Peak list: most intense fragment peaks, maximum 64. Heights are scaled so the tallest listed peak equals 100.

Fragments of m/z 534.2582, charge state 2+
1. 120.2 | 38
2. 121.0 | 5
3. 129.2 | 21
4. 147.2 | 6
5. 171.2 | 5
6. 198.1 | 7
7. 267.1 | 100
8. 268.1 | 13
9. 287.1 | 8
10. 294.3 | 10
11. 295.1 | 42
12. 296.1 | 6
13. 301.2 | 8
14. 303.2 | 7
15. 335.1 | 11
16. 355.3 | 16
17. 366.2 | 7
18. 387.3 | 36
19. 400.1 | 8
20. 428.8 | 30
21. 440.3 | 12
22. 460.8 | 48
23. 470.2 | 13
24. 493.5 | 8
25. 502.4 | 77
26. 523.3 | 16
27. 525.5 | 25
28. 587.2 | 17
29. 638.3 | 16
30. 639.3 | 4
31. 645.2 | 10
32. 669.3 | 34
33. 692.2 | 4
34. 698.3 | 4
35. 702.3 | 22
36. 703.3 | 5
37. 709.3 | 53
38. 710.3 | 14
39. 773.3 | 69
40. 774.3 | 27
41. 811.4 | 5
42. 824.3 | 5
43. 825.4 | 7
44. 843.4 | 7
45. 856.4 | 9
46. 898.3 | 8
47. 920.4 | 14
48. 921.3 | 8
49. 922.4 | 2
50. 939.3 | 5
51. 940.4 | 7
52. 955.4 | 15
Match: FFADM[+15.9949]HRK
How sure: 99%
Theoretical neutral mass: 1066.5018 Da; Precursor mass error: +0.0 ppm; Matched intensity: 47%; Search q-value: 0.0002
Ions assigned: y1 147.2, y2 303.2, y3 440.3, y4 587.2, y4++ 294.3, y5 702.3, y6 773.3, y6++ 387.3, y7 920.4, y7++ 460.8, b2 295.1, b3 366.2, a2 267.1, precursor-H2O++ 525.5, y5 iso1 703.3, y6 iso1 774.3

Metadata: Proteins were proteolysed with trypsin. Recorded with HCD fragmentation (instrument: Orbitrap Fusion). MS2 resolution: low (0.5 m/z tolerance).